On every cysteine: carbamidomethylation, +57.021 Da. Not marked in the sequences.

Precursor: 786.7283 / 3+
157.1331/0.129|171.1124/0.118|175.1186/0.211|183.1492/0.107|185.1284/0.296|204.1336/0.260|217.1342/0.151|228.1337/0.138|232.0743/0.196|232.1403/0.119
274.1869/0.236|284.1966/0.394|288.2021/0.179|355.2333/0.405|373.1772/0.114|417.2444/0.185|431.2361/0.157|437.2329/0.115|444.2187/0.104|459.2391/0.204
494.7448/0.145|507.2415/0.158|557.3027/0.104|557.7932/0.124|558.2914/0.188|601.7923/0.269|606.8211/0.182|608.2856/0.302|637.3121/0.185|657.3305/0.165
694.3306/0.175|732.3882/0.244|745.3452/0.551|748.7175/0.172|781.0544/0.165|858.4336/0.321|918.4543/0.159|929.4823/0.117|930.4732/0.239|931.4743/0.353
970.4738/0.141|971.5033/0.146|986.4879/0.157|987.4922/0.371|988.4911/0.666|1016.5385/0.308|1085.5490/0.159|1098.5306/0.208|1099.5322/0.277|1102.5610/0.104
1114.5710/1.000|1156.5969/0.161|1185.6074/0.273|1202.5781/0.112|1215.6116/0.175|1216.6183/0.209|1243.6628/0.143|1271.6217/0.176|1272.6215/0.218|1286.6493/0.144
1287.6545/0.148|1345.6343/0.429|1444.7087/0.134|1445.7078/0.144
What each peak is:
| m/z | ion |
|---|---|
| 204.1336 | y2+ +GK |
| 507.2415 | y5+ +SSE |
| 608.2856 | y6+ +T |
| 745.3452 | y7+ +H |
| 373.1772 | y7++ |
| 858.4336 | y8+ +L |
| 1085.5490 | y10+ +NL |
| 1156.5969 | y11+ +A |
| 1271.6217 | y12+ +D |
| 657.3305 | b6+ |
| 988.4911 | b9+ +PFS |
| 494.7448 | b9++ |
| 1202.5781 | b11+ +VD |
| 601.7923 | b11++ |
| 637.3121 | b12++ +A |
| 694.3306 | b13++ +N |
| 970.4738 | b9-H2O+ |
| 781.0544 | parent-NH3+++ |
| 1272.6215 | y12+ isotope |
Top hit: DKRGEAPFSVDANLLHTSSEGK
Reliability: 0.99
Molecular formula: C100H160N30O36; Bonds covered: 11 of 21; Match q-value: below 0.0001; Source protein: Argininosuccinate synthase (argG, Q5LWG3); Species: Ruegeria pomeroyi; Stretches of unproven order: D1-A6, P7-S9, S18-E20, G21-K22
Probably mixed in: KVCAPVADISDELR, 2+, precursor 786.90. Ions: y1+ 175.1186, y2+ 288.2021, y3+ 417.2444, b4+ 459.2391, y6+ 732.3882, y8+ 918.4543, y10+ 1114.5710, y11+ 1185.6074, y12+ 1345.6343, y13+ 1444.7087

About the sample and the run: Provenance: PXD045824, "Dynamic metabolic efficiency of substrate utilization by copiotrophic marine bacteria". Organisms in this study: Alteromonas macleodii and Ruegeria pomeroyi DSS-3. Conditions of this sample: strain: DSS-3; material: cells; medium: acetate. Digestion enzyme: trypsin. Instrument used: Orbitrap Fusion.